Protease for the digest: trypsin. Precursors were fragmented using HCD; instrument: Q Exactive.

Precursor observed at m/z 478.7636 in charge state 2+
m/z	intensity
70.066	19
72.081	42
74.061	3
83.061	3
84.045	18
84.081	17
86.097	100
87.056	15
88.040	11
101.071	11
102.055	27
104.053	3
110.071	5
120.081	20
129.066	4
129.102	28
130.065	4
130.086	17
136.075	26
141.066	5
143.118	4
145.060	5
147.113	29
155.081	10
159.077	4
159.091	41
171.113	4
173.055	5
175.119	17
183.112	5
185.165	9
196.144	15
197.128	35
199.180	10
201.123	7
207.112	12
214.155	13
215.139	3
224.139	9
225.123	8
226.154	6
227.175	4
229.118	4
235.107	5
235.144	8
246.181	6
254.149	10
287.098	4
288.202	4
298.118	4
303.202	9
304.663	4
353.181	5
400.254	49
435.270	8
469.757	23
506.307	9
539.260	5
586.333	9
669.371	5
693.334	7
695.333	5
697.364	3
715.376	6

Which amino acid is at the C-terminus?
K, that is, lysine.

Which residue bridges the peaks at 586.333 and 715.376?
Peak-to-peak difference 129.043; matches glutamate (E), residue mass 129.043.

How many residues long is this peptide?
The peptide is 8 residues long.

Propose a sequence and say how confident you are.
{"QIEWPGVK": 0.99}

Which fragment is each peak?
imm(P) 70.066 | imm(V) 72.081 | imm(E-H2O) 84.045 | imm(K-NH3) 84.081 | imm(L/I) 86.097 | a(1) 101.071 | imm(E) 102.055 | y(1)-H2O 129.102 | y(1)-NH3 130.086 | y(1) 147.113 | int PG 155.081 | imm(W) 159.091 | a(2) 214.155 | b(2)-H2O 224.139 | b(2)-NH3 225.123 | y(2) 246.181 | int PGV 254.149 | y(3) 303.202 | b(3)-H2O 353.181 | y(4) 400.254 | precursor-H2O++ 469.757 | b(4)-H2O 539.260 | y(5) 586.333 | b(6)-H2O 693.334 | y(6)-H2O 697.364 | y(6) 715.376

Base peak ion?
The signal at m/z 86.097 is annotated imm(L/I): the immonium ion of leucine or isoleucine.

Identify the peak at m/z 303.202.
Peak m/z 303.202 -> y(3): the last 3 residues (GVK), charge 1+.

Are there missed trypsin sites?
Count: 0.

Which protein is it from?
Sugar ABC transporter substrate-binding protein (Cst_c08340, L7VQI8, Thermoclostridium stercorarium), residues 278 to 285.